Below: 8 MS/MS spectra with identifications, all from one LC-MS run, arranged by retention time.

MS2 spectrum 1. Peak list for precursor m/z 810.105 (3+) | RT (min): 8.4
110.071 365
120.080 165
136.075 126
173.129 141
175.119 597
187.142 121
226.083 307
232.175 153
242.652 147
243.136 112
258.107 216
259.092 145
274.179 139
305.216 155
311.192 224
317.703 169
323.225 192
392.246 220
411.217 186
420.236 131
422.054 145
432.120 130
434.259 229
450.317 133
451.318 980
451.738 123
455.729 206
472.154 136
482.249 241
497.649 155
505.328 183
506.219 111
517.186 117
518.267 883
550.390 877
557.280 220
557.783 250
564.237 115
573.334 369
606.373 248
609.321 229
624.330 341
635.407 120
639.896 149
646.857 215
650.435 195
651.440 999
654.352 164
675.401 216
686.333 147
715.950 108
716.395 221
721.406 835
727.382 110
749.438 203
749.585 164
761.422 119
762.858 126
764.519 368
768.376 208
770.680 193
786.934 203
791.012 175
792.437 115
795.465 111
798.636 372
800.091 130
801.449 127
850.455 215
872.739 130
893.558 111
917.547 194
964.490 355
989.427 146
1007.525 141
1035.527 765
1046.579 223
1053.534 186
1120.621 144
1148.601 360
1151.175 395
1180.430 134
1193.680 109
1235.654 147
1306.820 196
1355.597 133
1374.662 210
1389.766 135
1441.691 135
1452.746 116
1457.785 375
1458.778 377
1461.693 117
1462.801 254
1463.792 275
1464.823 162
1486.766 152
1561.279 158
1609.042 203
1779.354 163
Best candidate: (+304.21)-SLTDENALSGNEELTVK(+304.21)
Probability: 99%
Runners-up: nothing close
Peak assignments:
651.440	y3
451.318	y1
550.390	y2
721.406	b4
1035.527	b7
764.519	y4
1148.601	b8
964.490	b6
606.373	b3
392.246	b1
850.455	b5
505.328	b2
317.703	y3-NH3++
1464.823	y11
305.216	intact tag
1235.654	b9
1120.621	a8
893.558	y5
1193.680	y8

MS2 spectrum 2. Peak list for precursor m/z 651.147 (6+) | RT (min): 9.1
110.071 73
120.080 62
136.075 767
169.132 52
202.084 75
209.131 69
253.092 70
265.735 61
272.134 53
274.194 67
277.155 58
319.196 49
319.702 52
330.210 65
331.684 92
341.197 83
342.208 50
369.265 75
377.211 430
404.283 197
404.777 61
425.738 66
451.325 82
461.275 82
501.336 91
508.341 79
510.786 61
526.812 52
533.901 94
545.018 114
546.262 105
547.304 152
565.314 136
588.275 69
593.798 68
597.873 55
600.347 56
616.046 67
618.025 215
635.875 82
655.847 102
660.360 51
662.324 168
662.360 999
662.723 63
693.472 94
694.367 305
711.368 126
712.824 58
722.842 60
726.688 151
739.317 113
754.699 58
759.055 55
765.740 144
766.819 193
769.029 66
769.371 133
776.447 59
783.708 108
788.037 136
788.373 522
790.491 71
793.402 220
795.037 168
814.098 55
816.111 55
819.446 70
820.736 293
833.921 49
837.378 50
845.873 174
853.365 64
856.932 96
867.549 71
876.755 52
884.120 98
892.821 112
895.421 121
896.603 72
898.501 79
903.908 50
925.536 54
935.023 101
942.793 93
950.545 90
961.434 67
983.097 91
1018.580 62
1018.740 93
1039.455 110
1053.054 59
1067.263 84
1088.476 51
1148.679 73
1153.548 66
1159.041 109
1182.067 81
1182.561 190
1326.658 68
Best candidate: (+304.21)-VPHDPVALEEHFRDDDEGPVSNQGYMPYLNR selected as M+1
Probability: 90%
Runners-up: nothing close
Peak assignments:
662.360	y5
136.075	immonium Y
788.373	b18+++
377.211	b4++
820.736	b19+++
793.402	y6
404.283	b1
1182.561	b18++ isotope
565.314	y4
769.371	b17+++
331.684	y5++
501.336	b2
1182.067	b18++
110.071	immonium H
425.738	b5++
1153.548	b17++
120.080	immonium F
510.786	b7++
712.824	y12-NH3++
272.134	y2-NH3
319.702	b3++
1088.476	y28+++
837.378	y21+++

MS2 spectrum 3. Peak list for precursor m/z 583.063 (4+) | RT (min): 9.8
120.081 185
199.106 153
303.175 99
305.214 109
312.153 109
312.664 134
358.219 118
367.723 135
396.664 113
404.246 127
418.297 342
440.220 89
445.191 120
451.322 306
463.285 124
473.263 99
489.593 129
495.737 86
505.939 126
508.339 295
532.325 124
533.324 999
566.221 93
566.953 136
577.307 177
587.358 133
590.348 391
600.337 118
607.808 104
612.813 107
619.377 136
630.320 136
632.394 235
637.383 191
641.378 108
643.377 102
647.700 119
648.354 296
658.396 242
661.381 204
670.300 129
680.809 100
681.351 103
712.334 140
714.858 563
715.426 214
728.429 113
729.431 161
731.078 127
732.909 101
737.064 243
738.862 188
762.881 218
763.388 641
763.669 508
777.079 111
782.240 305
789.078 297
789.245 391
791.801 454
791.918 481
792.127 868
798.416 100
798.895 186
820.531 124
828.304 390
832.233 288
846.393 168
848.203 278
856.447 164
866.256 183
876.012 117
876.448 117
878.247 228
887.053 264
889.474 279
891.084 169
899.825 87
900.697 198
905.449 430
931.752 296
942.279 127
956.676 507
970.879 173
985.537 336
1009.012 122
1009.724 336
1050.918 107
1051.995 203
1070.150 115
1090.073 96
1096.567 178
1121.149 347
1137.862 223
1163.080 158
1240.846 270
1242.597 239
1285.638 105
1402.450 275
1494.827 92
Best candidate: (+304.21)-IDVTAPDVSIEEPEGK(+304.21) + a sodium ion in place of a proton (+21.982 Da) (site open)
Probability: 90%
Runners-up: nothing close
Peak assignments:
533.324	b2
763.388	y11++
714.858	y10++
418.297	b1
451.322	y1
508.339	y2
632.394	b3
715.426	b4-H2O
637.383	y3
798.895	y12++
619.377	y3-H2O
367.723	y4++
777.079	precursor+++
305.214	intact tag
312.153	int PDV
607.808	y8++

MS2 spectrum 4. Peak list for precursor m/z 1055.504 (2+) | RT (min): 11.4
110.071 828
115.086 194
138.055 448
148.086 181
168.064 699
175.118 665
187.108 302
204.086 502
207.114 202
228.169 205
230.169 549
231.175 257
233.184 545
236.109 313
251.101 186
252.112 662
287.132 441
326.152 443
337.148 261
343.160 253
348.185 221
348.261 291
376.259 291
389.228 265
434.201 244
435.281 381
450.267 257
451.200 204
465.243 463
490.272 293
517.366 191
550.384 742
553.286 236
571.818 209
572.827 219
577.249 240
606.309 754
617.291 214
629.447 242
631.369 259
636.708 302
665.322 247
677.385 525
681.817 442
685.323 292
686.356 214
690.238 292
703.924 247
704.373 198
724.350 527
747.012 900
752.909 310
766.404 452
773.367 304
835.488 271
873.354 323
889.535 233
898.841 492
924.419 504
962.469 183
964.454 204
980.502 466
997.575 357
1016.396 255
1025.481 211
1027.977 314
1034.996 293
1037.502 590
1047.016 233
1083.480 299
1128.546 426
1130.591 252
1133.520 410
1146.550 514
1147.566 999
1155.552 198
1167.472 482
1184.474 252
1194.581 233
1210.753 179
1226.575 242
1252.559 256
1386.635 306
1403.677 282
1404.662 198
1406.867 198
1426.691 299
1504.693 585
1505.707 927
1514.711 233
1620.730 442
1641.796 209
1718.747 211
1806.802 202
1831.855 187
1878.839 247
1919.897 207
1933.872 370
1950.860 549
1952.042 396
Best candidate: (+304.21)-AN(+0.98)DTQEFNLSAYFER
Probability: 85%
Runners-up: nothing close
Peak assignments:
1505.707	y12 isotope
606.309	b3
175.118	y1
1504.693	y12
1146.550	y9
287.132	y2-NH3
1128.546	y9-H2O
1386.635	y11-NH3
685.323	y5
376.259	b1
348.261	a1
1403.677	y11
434.201	y3-NH3
1641.796	b12-H2O
964.454	b6

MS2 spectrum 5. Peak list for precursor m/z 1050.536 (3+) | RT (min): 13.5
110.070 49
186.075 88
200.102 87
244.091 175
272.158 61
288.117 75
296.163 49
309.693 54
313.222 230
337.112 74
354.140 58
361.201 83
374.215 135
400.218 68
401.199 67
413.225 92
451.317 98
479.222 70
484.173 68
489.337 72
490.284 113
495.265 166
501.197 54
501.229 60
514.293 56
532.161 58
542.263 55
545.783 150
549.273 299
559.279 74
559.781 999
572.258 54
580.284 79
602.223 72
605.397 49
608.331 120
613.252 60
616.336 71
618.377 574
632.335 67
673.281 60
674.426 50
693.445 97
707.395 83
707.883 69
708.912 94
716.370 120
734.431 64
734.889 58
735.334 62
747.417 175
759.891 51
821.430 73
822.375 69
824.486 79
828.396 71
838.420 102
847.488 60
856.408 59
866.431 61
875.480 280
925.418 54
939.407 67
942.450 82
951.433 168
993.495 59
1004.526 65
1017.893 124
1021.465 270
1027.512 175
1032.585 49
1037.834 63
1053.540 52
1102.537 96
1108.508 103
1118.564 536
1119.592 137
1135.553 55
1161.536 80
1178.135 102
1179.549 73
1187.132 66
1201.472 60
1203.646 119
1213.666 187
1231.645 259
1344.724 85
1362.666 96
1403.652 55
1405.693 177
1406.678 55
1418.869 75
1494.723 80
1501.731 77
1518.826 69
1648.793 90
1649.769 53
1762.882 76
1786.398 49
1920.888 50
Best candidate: (+304.21)-ALEEQNELLSAELGGLR(+0.98)AQSADTSWR
Probability: 99%
Runners-up: nothing close
Peak assignments:
618.377	b3
1118.564	b7
549.273	y4
875.480	b5
1021.465	y9
1231.645	b8
1405.693	y13
747.417	b4
1203.646	a8
1344.724	b9
361.201	y2
1161.536	y10-NH3
1501.731	y14-NH3
288.117	int SAE
489.337	b2
822.375	y7
735.334	y6
272.158	int LSA
847.488	a5
501.197	int EEQN
759.891	y14++

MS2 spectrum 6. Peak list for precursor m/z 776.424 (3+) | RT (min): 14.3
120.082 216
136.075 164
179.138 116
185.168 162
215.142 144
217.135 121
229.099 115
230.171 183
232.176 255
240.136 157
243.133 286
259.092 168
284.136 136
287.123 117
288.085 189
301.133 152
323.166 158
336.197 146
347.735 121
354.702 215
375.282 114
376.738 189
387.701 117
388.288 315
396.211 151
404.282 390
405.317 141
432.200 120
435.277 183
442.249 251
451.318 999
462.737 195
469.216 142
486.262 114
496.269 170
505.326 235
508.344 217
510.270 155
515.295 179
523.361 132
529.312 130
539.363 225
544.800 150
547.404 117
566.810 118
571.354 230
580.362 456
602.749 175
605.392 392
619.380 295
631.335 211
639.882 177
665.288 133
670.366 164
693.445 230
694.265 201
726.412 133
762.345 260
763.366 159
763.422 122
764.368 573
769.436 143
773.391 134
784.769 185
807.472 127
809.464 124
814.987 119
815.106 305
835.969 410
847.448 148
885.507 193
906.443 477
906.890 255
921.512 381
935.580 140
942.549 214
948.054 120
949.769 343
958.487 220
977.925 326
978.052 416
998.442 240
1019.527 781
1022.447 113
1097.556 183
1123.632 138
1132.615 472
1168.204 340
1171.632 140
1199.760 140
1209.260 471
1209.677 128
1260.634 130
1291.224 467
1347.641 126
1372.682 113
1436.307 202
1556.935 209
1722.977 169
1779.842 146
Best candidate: (+304.21)-VSQN(+0.98)GDILIEEMIEK(+304.21)
Probability: 95%
Runners-up: nothing close
Peak assignments:
451.318	y1
1019.527	b7
906.443	b6
1132.615	b8
580.362	y2
404.282	b1
693.445	y3

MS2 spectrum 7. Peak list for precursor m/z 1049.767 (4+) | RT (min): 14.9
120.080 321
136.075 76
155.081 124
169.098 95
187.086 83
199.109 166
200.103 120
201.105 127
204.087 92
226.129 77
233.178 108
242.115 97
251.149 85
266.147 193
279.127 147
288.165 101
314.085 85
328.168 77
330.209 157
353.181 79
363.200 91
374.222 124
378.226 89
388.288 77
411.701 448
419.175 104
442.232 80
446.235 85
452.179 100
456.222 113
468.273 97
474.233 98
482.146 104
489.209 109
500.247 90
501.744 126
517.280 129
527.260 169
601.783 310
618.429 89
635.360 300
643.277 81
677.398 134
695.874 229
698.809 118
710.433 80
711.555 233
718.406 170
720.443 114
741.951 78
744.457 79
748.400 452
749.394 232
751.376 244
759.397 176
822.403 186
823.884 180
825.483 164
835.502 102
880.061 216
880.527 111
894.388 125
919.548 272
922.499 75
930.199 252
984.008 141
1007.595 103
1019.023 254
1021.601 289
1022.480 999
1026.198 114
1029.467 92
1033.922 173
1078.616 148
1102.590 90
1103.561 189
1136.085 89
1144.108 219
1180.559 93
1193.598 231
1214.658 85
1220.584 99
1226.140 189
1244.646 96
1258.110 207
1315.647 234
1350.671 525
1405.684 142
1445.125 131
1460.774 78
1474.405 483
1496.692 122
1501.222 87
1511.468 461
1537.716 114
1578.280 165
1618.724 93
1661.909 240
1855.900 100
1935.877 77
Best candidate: (+304.21)-ADMEAEAPTFQALEDFSAELIDSGHHASPEIEK(+304.21) selected as M+2
Probability: 90%
Runners-up: nothing close
Peak assignments:
1022.480	b7
748.400	y11++
120.080	immonium F
919.548	y5
1019.023	y16++
751.376	b4
1193.598	y19++
695.874	y10-H2O++
1258.110	y20++
822.403	b5
1578.280	y26-NH3++
1405.684	y23-NH3++
1220.584	b9
474.233	int PTFQ
1136.085	y18++
1214.658	y8
442.232	int QALE

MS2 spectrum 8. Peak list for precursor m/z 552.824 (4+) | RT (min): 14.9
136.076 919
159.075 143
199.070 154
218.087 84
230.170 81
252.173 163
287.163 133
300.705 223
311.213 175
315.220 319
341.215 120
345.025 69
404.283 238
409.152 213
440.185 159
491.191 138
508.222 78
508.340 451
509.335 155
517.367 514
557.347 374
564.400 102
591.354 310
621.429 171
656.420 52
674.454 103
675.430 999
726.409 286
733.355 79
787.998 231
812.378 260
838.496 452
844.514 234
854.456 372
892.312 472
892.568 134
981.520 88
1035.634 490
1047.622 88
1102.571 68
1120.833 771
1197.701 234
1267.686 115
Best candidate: (+304.21)-VLTGYLNYMVQLGK(+304.21) selected as M+1
Probability: 85%
Runners-up: nothing close
Peak assignments:
675.430	b4
136.076	immonium Y
517.367	b2
838.496	b5
508.340	y2
404.283	b1
409.152	int NYM
311.213	y3++
621.429	y3
341.215	int VQL
1047.622	b7-H2O
508.222	int NYMV

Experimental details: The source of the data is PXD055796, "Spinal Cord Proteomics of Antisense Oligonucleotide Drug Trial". Taxon: Homo sapiens. Recorded for this sample: run type: fraction series; material: spinal cord tissue; extract: high-pH reversed-phase peptide fraction; fraction: 57. Enzymatic digestion was performed using trypsin. Peptides were fragmented with HCD and the spectra were recorded on Orbitrap Astral.